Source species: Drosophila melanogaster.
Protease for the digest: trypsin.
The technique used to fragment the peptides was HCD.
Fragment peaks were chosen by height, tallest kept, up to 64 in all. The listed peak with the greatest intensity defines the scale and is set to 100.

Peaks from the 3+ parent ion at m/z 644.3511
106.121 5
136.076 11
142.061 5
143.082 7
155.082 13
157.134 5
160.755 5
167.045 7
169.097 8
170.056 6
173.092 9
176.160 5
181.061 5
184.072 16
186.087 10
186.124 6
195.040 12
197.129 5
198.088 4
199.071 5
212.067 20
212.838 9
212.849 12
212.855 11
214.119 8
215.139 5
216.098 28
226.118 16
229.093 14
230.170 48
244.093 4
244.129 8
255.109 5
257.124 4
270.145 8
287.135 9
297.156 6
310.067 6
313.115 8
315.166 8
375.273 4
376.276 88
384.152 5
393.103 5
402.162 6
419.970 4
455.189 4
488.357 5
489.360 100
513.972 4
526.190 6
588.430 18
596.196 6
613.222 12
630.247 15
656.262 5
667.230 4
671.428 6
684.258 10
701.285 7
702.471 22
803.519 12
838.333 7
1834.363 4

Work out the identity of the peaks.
{"y_1 +K[TMT6plex]": 376.276, "y_2 +L": 489.360, "y_3 +V": 588.430, "y_4 +N": 702.471, "y_5 +T": 803.519, "b_2 +NN": 229.093, "b_6": 630.247, "b_7 +A": 701.285, "b_2-NH3": 212.067, "b_6-NH3": 613.222, "b_7-NH3": 684.258, "int AA": 143.082, "int AT-H2O": 155.082, "int AT": 173.092, "int NA": 186.087, "int NV-CO": 186.124, "int LT-H2O": 197.129, "int TN-H2O": 198.088, "int NV": 214.119, "int LT": 215.139, "int TN": 216.098, "int AAT-H2O": 226.118, "int AAT": 244.129, "int NAA": 257.124, "int TNA": 287.135, "int TNV-H2O": 297.156, "int TNV": 315.166, "int DTNA": 402.162, "whole tag": 230.170}

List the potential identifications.
NNDTNAAATAALTNVLK[TMT6plex] (almost certain, 99%)